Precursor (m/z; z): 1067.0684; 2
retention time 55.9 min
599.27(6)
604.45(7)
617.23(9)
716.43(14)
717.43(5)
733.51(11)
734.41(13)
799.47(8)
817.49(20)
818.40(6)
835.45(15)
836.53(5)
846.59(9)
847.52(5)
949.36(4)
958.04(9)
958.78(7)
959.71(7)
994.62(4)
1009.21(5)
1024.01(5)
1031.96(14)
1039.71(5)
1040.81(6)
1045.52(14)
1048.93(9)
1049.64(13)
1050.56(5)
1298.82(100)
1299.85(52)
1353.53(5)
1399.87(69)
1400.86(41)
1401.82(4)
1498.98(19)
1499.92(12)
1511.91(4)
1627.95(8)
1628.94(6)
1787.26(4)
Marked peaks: 604.45 -> y6, 733.51 -> y7, 846.59 -> y8, 1298.82 -> y12, 1399.87 -> y13, 1498.98 -> y14, 1627.95 -> y15, 958.04 -> y18²⁺, 734.41 -> b7, 835.45 -> b8, 617.23 -> b6-H2O, 817.49 -> b8-H2O, 1511.91 -> b14-H2O, 716.43 -> b7-H2O or y7-NH3, 836.53 -> b8 13C, 847.52 -> y8 13C, 1299.85 -> y12 13C, 1499.92 -> y14 13C, 1628.94 -> y15 13C
First choice: FAEGTEVTPELLLETGVISK
Conf.: 99%
Chemical formula: C96H157N21O33 | Bonds covered: 8 of 19 | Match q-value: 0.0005 | Observed mass: 2132.122 Da | Peptide ends: one end was not made by the enzyme

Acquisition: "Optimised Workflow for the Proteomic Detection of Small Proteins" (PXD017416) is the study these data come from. Organism of origin: Bacillus subtilis subsp. subtilis str. 168. Recorded for this sample: strain: 168 trp+; material: cells (intracellular proteins); extract: Lys-C digest; method: LTQ Orbitrap Elite, CID. Frag. method: CID. Fragment tolerance: 0.5 m/z.